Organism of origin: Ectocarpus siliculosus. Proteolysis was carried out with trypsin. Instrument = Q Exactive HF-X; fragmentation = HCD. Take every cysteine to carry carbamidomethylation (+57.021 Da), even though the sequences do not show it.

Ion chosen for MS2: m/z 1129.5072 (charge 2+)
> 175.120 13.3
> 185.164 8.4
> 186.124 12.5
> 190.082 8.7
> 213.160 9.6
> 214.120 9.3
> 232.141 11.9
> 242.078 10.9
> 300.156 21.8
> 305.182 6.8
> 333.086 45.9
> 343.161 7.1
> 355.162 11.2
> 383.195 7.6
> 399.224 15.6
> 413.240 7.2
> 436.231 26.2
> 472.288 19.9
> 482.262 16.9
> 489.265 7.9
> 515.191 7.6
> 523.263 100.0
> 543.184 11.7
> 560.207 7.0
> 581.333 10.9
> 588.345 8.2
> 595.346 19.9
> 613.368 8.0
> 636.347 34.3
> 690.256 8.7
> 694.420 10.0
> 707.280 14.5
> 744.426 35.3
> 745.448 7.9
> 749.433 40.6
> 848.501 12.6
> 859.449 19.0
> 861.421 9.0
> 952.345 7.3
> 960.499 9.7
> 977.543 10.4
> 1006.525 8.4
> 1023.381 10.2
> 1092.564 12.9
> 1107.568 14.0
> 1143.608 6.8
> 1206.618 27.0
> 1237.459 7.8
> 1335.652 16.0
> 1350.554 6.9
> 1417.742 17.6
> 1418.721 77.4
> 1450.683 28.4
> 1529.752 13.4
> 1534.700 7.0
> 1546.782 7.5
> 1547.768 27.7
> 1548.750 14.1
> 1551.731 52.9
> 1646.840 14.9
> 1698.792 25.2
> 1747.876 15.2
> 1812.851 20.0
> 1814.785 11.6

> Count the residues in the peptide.
It has 20 residues.

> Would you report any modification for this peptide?
No, nothing to report.

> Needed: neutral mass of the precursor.
Using (m/z − 1.00728) × 2, the mass is 2257.000 Da.

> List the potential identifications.
DGCLNFTDENDEVLISGFGR [99%]

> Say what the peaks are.
523.263 [y(5)] | 1551.731 [y(14)] | 333.086 [b(3)] | 749.433 [y(7)] | 636.347 [y(6)] | 1450.683 [y(13)] | 1206.618 [y(11)] | 436.231 [y(4)] | 1698.792 [y(15)] | 1812.851 [y(16)] | 1335.652 [y(12)] | 707.280 [b(6)] | 175.120 [y(1)] | 1092.564 [y(10)] | 848.501 [y(8)] | 232.141 [y(2)] | 543.184 [b(5)-NH3] | 977.543 [y(9)] | 213.160 [int(VL)] | 690.256 [b(6)-NH3] | 185.164 [int(VL-CO)] | 1534.700 [y(14)-NH3]

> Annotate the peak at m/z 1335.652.
The peak at m/z 1335.652 comes from y(12), that is, the last 12 residues (ENDEVLISGFGR), charge 1+.